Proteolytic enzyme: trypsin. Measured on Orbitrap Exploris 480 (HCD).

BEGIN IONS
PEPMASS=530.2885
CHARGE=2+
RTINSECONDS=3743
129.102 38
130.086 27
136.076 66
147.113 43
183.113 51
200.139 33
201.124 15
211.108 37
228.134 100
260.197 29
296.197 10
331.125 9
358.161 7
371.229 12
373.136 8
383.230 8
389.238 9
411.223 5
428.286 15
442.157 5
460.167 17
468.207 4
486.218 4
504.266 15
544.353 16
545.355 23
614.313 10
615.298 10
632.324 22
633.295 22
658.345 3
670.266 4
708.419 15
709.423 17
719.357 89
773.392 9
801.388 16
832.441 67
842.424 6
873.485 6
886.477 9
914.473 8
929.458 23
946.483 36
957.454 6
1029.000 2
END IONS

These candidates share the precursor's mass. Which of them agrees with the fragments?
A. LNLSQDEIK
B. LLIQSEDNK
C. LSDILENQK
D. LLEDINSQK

Pick A, LNLSQDEIK.

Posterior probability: 99%
Peak identities:
y1-H2O	129.10
y1-NH3	130.09
y1	147.11
int LS-H2O	183.11
a2	200.14
int LS	201.12
b2-NH3	211.11
b2	228.13
y2	260.20
int SQD	331.13
int DEI	358.16
y3-H2O	371.23
int QDE	373.14
y3	389.24
b4-NH3	411.22
int SQDE	460.17
int QDEI	486.22
y4	504.27
y5-H2O	614.31
y5-NH3	615.30
y5	632.32
y6	719.36
y7	832.44
y8-NH3	929.46
y8	946.48